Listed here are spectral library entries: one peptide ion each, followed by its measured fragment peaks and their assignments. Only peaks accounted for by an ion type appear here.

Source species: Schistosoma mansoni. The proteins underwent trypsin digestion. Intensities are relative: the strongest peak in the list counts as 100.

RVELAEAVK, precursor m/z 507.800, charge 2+
72.081/80 = imm V
84.045/15 = imm E-H2O
84.081/60 = imm K-NH3
86.097/66 = imm L/I
102.055/20 = imm E
129.102/51 = y1-H2O
130.086/56 = y1-NH3
147.113/63 = y1
171.112/31 = AV internal
201.087/10 = AE internal
246.181/14 = y2
498.305/12 = b4
569.339/26 = b5
670.390/15 = a6
698.382/100 = b6
741.429/32 = a7
769.419/71 = b7
840.493/41 = a8
868.482/13 = b8
1014.594/38 = prec
Confidence in the match: 0.99

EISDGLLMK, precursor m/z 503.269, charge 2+
84.045/25 = imm E-H2O
84.081/37 = imm K-NH3
86.097/100 = imm L/I
102.055/18 = a1
129.102/34 = y1-H2O
147.113/19 = y1
215.139/35 = a2
260.088/7 = SDG internal
278.153/14 = y2
391.238/11 = y3
561.342/24 = y5
676.369/9 = y6
763.401/35 = y7
Confidence in the match: 0.99